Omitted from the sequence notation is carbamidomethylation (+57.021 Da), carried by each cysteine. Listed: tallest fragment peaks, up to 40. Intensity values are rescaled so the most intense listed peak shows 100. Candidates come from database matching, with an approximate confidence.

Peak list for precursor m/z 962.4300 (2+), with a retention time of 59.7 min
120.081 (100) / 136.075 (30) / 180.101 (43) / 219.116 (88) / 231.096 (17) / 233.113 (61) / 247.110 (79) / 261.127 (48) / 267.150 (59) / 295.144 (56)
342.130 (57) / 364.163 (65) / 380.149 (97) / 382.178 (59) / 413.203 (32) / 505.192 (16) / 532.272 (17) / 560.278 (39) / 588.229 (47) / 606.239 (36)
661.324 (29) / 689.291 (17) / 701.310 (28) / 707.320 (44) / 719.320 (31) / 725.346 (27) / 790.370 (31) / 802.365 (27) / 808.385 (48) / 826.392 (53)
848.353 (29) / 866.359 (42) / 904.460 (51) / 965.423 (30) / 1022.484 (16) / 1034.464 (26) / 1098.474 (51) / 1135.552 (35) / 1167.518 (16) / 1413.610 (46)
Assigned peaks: 233.11 [y2] | 380.15 [y3] | 1098.47 [y9] | 295.14 [b2] | 382.18 [b3] | 725.35 [b6] | 826.39 [b7] | 1167.52 [b10] | 364.16 [b3-H2O] | 808.39 [b7-H2O] | 1034.46 [b9-H2O] | 1413.61 [b12-H2O] | 267.15 [a2] | 219.12 [internal M[Oxidation]V-CO] | 231.10 [internal TE] | 247.11 [internal M[Oxidation]V] | 261.13 [internal LM[Oxidation]] | 342.13 [internal PED] | 505.19 [internal PEDY] | 606.24 [internal PEDYT] | 719.32 [internal PEDYTL] | 120.08 [Imm-F] | 136.08 [Imm-Y]
What it could be:
1. FFSLTETPEDYTLM[Oxidation]VD (confidence 0.90)
Chemical formula: C87H126N16O31S | Precursor error: -2.1 ppm | Share of listed intensity explained: 68%

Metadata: Species: Homo sapiens. Spectra were acquired by HCD fragmentation.